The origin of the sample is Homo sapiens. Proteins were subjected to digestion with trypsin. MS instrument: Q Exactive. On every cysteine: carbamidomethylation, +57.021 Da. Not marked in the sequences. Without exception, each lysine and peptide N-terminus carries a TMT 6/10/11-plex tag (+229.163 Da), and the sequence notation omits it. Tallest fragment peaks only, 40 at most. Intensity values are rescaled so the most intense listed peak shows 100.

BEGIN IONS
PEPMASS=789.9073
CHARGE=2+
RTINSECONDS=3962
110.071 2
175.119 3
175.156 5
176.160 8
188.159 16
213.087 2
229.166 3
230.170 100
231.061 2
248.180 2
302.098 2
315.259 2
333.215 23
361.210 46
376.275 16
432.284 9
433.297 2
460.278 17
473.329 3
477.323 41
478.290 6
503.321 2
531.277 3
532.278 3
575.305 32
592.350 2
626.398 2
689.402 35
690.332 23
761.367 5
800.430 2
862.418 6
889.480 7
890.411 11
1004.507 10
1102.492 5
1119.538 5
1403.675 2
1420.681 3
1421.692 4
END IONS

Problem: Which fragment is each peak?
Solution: intact tag at 230.170; b1 at 361.210; y2 at 477.323; y4 at 689.402; b3 at 575.305; b4 at 690.332; a1 at 333.215; b2 at 460.278; y1 at 376.275; b6 at 890.411; y7 at 1004.507; a2 at 432.284; y6 at 889.480; a6 at 862.418; b8 at 1102.492; b5 at 761.367; y8 at 1119.538; y3 at 592.350; internal N[Deamidated]DA at 302.098; internal N[Deamidated]D at 231.061; internal PD at 213.087; y5-H2O at 800.430

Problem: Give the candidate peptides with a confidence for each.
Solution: MVN[Deamidated]DAEPDTK - 99%

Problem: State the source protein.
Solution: ATP-dependent RNA helicase DDX18 (DDX18, Q9NVP1), residues 117 to 126.

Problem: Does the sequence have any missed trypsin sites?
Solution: It has none.